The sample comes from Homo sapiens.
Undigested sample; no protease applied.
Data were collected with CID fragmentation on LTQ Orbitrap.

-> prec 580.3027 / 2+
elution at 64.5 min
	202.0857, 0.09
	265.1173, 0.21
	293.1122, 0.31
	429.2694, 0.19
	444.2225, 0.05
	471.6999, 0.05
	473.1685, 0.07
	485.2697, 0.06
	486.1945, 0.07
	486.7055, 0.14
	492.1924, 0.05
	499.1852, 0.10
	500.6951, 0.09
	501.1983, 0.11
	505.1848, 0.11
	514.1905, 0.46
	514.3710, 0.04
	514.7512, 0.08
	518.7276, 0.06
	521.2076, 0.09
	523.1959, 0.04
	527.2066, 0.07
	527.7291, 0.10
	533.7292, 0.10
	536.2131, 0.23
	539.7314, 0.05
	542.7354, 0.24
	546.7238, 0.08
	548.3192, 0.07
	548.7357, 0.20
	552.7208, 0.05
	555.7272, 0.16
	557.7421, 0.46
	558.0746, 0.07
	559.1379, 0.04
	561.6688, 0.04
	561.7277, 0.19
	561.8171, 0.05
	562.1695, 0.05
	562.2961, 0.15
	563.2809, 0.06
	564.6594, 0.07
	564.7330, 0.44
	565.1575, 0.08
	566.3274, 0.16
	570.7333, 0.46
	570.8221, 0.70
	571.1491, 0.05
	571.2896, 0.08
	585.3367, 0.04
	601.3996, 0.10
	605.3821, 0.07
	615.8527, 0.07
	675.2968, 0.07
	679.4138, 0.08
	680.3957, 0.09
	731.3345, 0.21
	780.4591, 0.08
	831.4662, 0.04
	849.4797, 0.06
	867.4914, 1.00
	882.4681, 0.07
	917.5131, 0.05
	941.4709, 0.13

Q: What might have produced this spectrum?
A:
1. YESTIHPLSL	0.99

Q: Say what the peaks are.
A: y8 = 867.4914, b2 = 293.1122, a2 = 265.1173, b6 = 731.3345, y4 = 429.2694, y5 = 566.3274, b8 = 941.4709, y7 = 780.4591, b9++ = 514.7512, y6 = 679.4138, y5-H2O = 548.3192, y8-H2O = 849.4797